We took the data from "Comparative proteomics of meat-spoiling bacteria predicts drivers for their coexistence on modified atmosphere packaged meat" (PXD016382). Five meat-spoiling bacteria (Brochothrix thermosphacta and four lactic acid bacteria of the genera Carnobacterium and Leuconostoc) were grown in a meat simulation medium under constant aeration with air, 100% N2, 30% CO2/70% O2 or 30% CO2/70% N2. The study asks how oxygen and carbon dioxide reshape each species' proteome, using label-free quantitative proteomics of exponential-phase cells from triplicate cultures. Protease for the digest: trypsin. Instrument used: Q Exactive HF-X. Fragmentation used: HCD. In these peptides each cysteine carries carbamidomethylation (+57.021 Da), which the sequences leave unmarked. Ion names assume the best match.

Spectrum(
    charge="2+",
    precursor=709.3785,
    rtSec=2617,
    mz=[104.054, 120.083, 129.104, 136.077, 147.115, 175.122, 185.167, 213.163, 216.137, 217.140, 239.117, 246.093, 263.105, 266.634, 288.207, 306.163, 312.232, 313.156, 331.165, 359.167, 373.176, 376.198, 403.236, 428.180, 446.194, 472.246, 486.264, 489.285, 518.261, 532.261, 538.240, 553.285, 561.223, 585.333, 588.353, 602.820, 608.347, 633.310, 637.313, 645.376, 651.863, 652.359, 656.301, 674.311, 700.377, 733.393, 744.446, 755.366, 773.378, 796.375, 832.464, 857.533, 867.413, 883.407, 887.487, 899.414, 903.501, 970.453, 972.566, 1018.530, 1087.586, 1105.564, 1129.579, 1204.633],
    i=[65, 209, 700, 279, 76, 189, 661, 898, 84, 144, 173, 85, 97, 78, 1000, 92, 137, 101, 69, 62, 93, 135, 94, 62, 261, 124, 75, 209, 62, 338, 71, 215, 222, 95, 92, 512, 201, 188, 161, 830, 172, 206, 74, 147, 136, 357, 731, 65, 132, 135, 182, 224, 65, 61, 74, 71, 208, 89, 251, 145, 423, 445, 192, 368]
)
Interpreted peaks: y1 175.12, y3 376.20, y4 489.29, y5 588.35, y6 645.38, y7 744.45, y8 857.53, y9 972.57, y10 1087.59, y11++ 608.35, y12++ 651.86, b3 331.17, b4 446.19, b5 561.22, b6 674.31, b7 773.38, b3-H2O 313.16, b4-H2O 428.18, b6-H2O 656.30, b7-H2O 755.37, precursor-H2O++ 700.38, int(KDDI) 472.25, y12++ iso1 652.36
Possible sequences: {"DSKDDIVGVINSR": "near certain, 99%"}
Calculated mass: 1416.7209 Da
Precursor error: +15.2 ppm
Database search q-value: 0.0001
Source protein: Hemolysin family protein (RAK27_03580, A0AAW9JMC5)
Species: Carnobacterium maltaromaticum
Residues the ladder does not order: N11-S12